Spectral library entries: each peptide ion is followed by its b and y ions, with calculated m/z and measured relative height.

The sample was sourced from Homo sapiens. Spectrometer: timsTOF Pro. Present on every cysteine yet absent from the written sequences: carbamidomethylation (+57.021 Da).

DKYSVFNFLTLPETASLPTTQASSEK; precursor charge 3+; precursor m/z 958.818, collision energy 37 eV
863.938 -> 100.0 <b15++>
828.419 -> 87.3 <b14++>
963.996 -> 82.4 <b17++>
773.883 -> 78.2 <y15++>
907.454 -> 64.8 <b16++>
851.411 -> 64.1 <y8>
948.463 -> 64.1 <y9>
1328.688 -> 59.9 <b11>
725.357 -> 52.1 <y14++>
830.425 -> 51.4 <y16++>
713.374 -> 43.0 <b12++>
750.363 -> 43.0 <y7>
1061.547 -> 36.6 <y10>
1114.557 -> 34.5 <b9>
1148.579 -> 31.0 <y11>
937.491 -> 6.3 <y18++>

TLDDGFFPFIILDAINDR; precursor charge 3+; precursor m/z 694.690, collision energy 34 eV
588.310 -> 100.0 <y5>
816.421 -> 95.5 <y7>
703.337 -> 66.9 <y6>
717.393 -> 55.6 <y12++>
517.273 -> 53.4 <y4>
502.214 -> 50.4 <b5>
1040.472 -> 48.1 <b9>
796.351 -> 41.4 <b7>
1042.589 -> 31.6 <y9>
929.505 -> 27.8 <y8>
649.283 -> 18.8 <b6>

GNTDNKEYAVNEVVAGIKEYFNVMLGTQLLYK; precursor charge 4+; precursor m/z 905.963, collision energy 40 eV
502.189 -> 100.0 <b5>
1228.590 -> 93.9 <b22++>
935.556 -> 91.9 <y8>
822.472 -> 86.9 <y7>
310.176 -> 80.8 <y2>
1171.569 -> 66.7 <b21++>
1278.124 -> 66.7 <b23++>
536.344 -> 61.6 <y4>
1016.503 -> 51.5 <b19++>
922.390 -> 49.5 <b8>
1206.539 -> 40.4 <b11>
993.427 -> 39.4 <b9>
1066.597 -> 9.1 <y9>
1543.250 -> 9.1 <b28++>

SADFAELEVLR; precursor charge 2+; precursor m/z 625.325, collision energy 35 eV
829.478 -> 100.0 <y7>
758.441 -> 96.2 <y6>
387.271 -> 95.2 <y3>
976.546 -> 86.7 <y8>
516.314 -> 85.7 <y4>
492.209 -> 83.8 <b5>
274.103 -> 81.9 <b3>
629.398 -> 79.1 <y5>
288.203 -> 74.3 <y2>
621.251 -> 55.2 <b6>
1162.610 -> 55.2 <y10>
1091.573 -> 54.3 <y9>
421.172 -> 40.9 <b4>

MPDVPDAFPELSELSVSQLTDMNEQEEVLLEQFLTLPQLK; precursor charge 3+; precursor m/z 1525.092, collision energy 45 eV
485.308 -> 100.0 <y4>
959.592 -> 57.1 <y8>
598.392 -> 53.3 <y5>
1087.651 -> 41.2 <y9>
699.440 -> 36.3 <y6>
812.524 -> 31.3 <y7>

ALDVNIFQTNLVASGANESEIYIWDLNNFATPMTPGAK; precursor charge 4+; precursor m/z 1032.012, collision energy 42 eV
701.365 -> 100.0 <y7>
1002.525 -> 97.0 <b9>
1399.161 -> 89.1 <y26++>
604.312 -> 77.2 <y6>
1134.554 -> 69.3 <y20++>
1020.518 -> 58.4 <y10>
372.224 -> 57.4 <y4>
873.450 -> 56.4 <y9>
901.478 -> 56.4 <b8>
513.267 -> 54.4 <b5>
1248.604 -> 52.5 <y12>
473.272 -> 51.5 <y5>
1229.652 -> 42.6 <b11>
802.413 -> 35.6 <y8>
624.806 -> 31.7 <y12++>
773.419 -> 27.7 <b7>

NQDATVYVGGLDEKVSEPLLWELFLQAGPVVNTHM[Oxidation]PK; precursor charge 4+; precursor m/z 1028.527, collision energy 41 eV
358.136 -> 100.0 <b3>
704.374 -> 83.0 <y13++>
548.284 -> 74.1 <y10++>
519.774 -> 73.3 <y9++>
629.308 -> 51.9 <y5>
1095.562 -> 41.5 <y10>
1166.599 -> 36.3 <y11>
792.352 -> 32.6 <b7>

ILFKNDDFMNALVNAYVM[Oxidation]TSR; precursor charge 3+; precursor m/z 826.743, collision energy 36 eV
528.761 -> 100.0 <y9++>
772.366 -> 92.9 <y6>
562.776 -> 90.2 <b9++>
853.932 -> 83.9 <b15++>
993.504 -> 79.4 <b8>
609.302 -> 78.6 <y5>
957.446 -> 73.2 <y8>
619.797 -> 67.9 <b10++>
843.403 -> 66.9 <y7>
677.843 -> 59.8 <y12++>
1309.625 -> 53.6 <b11>
363.199 -> 52.7 <y3>
655.316 -> 50.0 <b11++>
846.436 -> 46.4 <b7>
1056.514 -> 44.7 <y9>
1124.544 -> 34.8 <b9>
1169.598 -> 33.0 <y10>
1058.516 -> 26.8 <b18++>

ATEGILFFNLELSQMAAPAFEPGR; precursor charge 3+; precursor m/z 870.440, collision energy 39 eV
387.201 -> 100.0 <y7++>
472.240 -> 100.0 <b5>
585.324 -> 91.9 <b6>
605.304 -> 77.9 <y5>
359.156 -> 74.4 <b4>
1046.509 -> 72.1 <y10>
915.468 -> 68.6 <y9>
1348.715 -> 66.3 <b12>
676.341 -> 64.0 <y6>
329.193 -> 59.3 <y3>
844.431 -> 58.1 <y8>
773.394 -> 53.5 <y7>
879.461 -> 51.2 <b8>
1106.588 -> 39.5 <b10>
1235.631 -> 39.5 <b11>
732.393 -> 24.4 <b7>

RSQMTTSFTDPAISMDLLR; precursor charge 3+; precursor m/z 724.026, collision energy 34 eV
508.284 -> 100.0 <y9++>
503.239 -> 96.7 <b4>
578.259 -> 88.5 <b10++>
847.471 -> 83.6 <y7>
705.335 -> 82.0 <b6>
939.435 -> 75.4 <b8>
662.304 -> 63.1 <b12++>
1015.560 -> 58.2 <y9>
647.354 -> 51.7 <y5>
1155.510 -> 50.8 <b10>
604.287 -> 50.0 <b5>
792.367 -> 49.2 <b7>
734.387 -> 45.1 <y6>
516.314 -> 40.2 <y4>

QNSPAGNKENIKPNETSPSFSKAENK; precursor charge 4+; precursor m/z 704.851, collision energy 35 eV
768.370 -> 100.0 <y14++>
577.283 -> 86.4 <b11++>
504.261 -> 81.6 <y9++>
412.219 -> 79.2 <y7++>
719.844 -> 72.0 <y13++>
676.362 -> 68.8 <y6>
261.156 -> 68.0 <y2>
330.141 -> 60.8 <b3>
861.924 -> 58.4 <b16++>
832.418 -> 55.2 <y15++>
910.463 -> 52.8 <y8>
823.431 -> 48.8 <y7>
1007.516 -> 42.4 <y9>
461.235 -> 33.6 <y4>
1178.580 -> 16.8 <b22++>
669.295 -> 8.8 <b7>
338.685 -> 7.2 <y6++>
520.741 -> 7.2 <b10++>
997.482 -> 7.2 <b19++>

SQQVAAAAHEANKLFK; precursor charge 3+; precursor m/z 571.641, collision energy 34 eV
344.156 -> 100.0 <b3>
635.849 -> 79.4 <y12++>
1057.579 -> 67.6 <y9>
600.330 -> 65.4 <y11++>
407.265 -> 48.5 <y3>
720.440 -> 33.8 <y6>
1270.690 -> 21.3 <y12>
849.483 -> 19.8 <y7>
986.542 -> 14.7 <y8>

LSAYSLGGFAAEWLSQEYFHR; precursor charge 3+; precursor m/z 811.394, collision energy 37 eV
899.421 -> 100.0 <y15++>
768.865 -> 89.1 <y12++>
879.411 -> 87.0 <y6>
966.443 -> 84.1 <y7>
999.479 -> 79.7 <y17++>
733.347 -> 65.9 <y11++>
272.160 -> 60.2 <b3>
1116.529 -> 56.5 <y19++>
622.310 -> 52.9 <y4>
459.246 -> 47.8 <y3>
522.256 -> 47.8 <b5>
435.224 -> 47.1 <b4>
635.340 -> 47.1 <b6>
1079.527 -> 43.5 <y8>
1081.010 -> 42.7 <y18++>
312.178 -> 42.0 <y2>
751.352 -> 35.5 <y5>
955.963 -> 34.8 <y16++>
1265.606 -> 31.2 <y9>
896.451 -> 25.4 <b9>
692.361 -> 23.9 <b7>
1394.649 -> 15.2 <y10>
842.399 -> 13.8 <y13++>

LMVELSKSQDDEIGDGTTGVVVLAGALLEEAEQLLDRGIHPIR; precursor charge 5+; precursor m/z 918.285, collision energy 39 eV
1065.587 -> 100.0 <y19++>
1101.105 -> 59.3 <y20++>
688.324 -> 54.2 <b12++>
888.474 -> 52.1 <y15++>
1001.558 -> 40.6 <y17++>
1207.182 -> 38.5 <y22++>
344.200 -> 32.2 <b3>
945.016 -> 28.5 <y16++>
1088.028 -> 26.8 <b21++>
1037.076 -> 26.4 <y18++>
1256.716 -> 25.8 <y23++>
245.132 -> 24.2 <b2>
1157.647 -> 23.9 <y21++>
888.486 -> 22.9 <b8>
723.912 -> 21.9 <y12++>
823.952 -> 21.0 <y14++>
473.243 -> 20.1 <b4>
586.327 -> 19.9 <b5>
346.714 -> 19.3 <y6++>
623.803 -> 19.3 <b11++>
659.391 -> 18.9 <y11++>
1131.571 -> 18.9 <b10>
801.454 -> 16.6 <b7>
773.377 -> 16.3 <b14++>
830.890 -> 16.2 <b15++>
1375.641 -> 15.7 <b12>
859.401 -> 15.1 <b16++>
909.925 -> 14.7 <b17++>
744.866 -> 14.4 <b13++>
988.959 -> 13.4 <b19++>
385.256 -> 13.2 <y3>
595.362 -> 13.2 <y10++>
1334.761 -> 12.1 <y25++>
848.521 -> 11.5 <y7>
424.764 -> 11.3 <y7++>
566.289 -> 10.3 <b10++>
1646.897 -> 10.3 <y14>
522.315 -> 9.5 <y4>
673.359 -> 9.5 <b6>
1137.562 -> 9.2 <b22++>
1246.598 -> 9.2 <b11>
1385.285 -> 8.5 <y26++>
1076.632 -> 8.4 <y9>
1258.133 -> 8.3 <b25++>
1229.623 -> 7.9 <b24++>
538.820 -> 7.3 <y9++>
1550.344 -> 7.3 <y30++>
759.431 -> 7.2 <y13++>
1306.250 -> 6.4 <y24++>
508.776 -> 6.1 <b9++>
1038.494 -> 5.9 <b20++>
1488.725 -> 5.9 <b13>
960.449 -> 5.7 <b18++>
1016.544 -> 5.4 <b9>
261.661 -> 4.4 <y4++>
1293.652 -> 4.0 <b26++>
1189.716 -> 3.9 <y10>
1660.773 -> 3.8 <b15>
1317.775 -> 3.3 <y11>
1194.104 -> 1.2 <b23++>
692.420 -> 1.1 <y6>